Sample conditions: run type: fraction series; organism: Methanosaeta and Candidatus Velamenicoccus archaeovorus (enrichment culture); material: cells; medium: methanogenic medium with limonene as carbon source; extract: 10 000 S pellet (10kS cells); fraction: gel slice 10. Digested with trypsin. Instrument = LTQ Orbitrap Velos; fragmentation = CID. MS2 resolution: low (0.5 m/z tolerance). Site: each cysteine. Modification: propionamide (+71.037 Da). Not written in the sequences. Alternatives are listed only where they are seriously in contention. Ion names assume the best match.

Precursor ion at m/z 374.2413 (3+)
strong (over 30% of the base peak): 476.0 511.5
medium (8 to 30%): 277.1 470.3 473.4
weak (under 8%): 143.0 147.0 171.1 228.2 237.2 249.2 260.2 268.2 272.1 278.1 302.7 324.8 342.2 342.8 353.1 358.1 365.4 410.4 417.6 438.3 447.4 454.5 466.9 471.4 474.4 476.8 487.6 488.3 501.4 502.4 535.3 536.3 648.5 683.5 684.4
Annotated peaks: 473.4 -> y4 | 237.2 -> y4²⁺ | 683.5 -> y6 | 342.2 -> y6²⁺ | 447.4 -> y8²⁺ | 476.0 -> y9²⁺ | 511.5 -> y10²⁺ | 171.1 -> b2 | 438.3 -> b5 | 535.3 -> b6 | 268.2 -> b6²⁺ | 324.8 -> b7²⁺ | 143.0 -> a2 | 474.4 -> y4+i | 536.3 -> b6+i | 684.4 -> y6+i
Ranked matches:
- VAGPIPLPTKK (prob. 0.99)
Modifications: none; Molecular formula: C53H93N13O13; Precursor error: +0.4 ppm; Explained intensity: 73%; Backbone bonds with an ion: 6 of 10; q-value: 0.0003; Residues whose order the peaks leave open: P4-I5, P8-K11